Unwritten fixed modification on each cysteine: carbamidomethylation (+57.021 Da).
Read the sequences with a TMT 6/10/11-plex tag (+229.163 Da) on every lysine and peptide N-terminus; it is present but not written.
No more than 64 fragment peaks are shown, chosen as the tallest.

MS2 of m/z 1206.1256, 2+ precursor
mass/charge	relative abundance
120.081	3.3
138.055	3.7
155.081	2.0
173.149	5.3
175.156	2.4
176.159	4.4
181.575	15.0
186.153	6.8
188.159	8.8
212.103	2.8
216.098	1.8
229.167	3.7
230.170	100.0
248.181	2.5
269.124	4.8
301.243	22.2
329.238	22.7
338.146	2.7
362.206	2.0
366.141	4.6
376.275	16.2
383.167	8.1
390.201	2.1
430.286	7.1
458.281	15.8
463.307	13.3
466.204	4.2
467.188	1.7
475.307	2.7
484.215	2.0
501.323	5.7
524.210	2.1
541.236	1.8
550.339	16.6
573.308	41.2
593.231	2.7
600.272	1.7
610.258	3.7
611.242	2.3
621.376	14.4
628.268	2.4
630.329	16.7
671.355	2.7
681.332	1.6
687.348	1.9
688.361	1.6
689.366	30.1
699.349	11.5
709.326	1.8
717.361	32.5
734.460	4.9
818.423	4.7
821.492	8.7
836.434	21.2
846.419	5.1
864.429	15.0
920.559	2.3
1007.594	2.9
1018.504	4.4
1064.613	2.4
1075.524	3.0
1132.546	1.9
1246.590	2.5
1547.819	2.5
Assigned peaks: 376.275 [y1 +K] | 463.307 [y2 +S] | 550.339 [y3 +S] | 621.376 [y4 +A] | 734.460 [y5 +L] | 821.492 [y6 +S] | 920.559 [y7 +V] | 1007.594 [y8 +S] | 1064.613 [y9 +G] | 1547.819 [y15] | 329.238 [b1 +V] | 458.281 [b2 +E] | 573.308 [b3 +D] | 630.329 [b4 +G] | 717.361 [b5 +S] | 864.429 [b6 +F] | 1018.504 [b8 +PG] | 1075.524 [b9 +G] | 1132.546 [b10 +G] | 1246.590 [b11 +N] | 699.349 [b5-18] | 846.419 [b6-18] | 301.243 [a1] | 430.286 [a2] | 689.366 [a5] | 836.434 [a6] | 155.081 [internal-PG] | 212.103 [internal-PGG] | 216.098 [internal-NT] | 269.124 [internal-PGGG] | 383.167 [internal-PGGGN] | 484.215 [internal-PGGGNT] | 120.081 [imm. F] | 230.170 [intact tag]
Shortlist:
  VEDGSFPGGGNTGSVSLASSK, secure, 99%
Mods: only the fixed ones | Elemental formula: C97[13C]8H169N25[15N]2O37 | Monoisotopic mass: 2410.2382 Da | Precursor mass error: -0.6 ppm | Share of listed intensity explained: 81% | Bond coverage: 19 of 20 | Observed mass: 2410.237 Da | Order taken from the database: P7-G8

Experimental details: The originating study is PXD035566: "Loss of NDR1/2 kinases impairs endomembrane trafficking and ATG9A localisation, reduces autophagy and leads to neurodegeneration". Source species: Mus musculus. The study asks how loss of the kinases NDR1 and NDR2 in neurons affects brain proteostasis, endocytosis and autophagy. Hippocampi from five neuron-specific Ndr1/2 double knockout mice and five control littermates at postnatal day 20 were TMT 10-plex labelled and analysed for total proteome and phosphoproteome. Only two runs are deposited: one high-pH fraction of the total proteome acquired with two fragmentation methods. The sample: strain: C57BL/6J background; material: hippocampus; time: postnatal day 20; extract: total proteome (phospho-enrichment flow-through), high-pH reversed-phase fraction; tmt mix: 5 control and 5 Ndr1/2 double knockout hippocampi; fraction: high-pH fraction 4. The digesting enzyme was trypsin. Acquisition: HCD on Orbitrap Eclipse.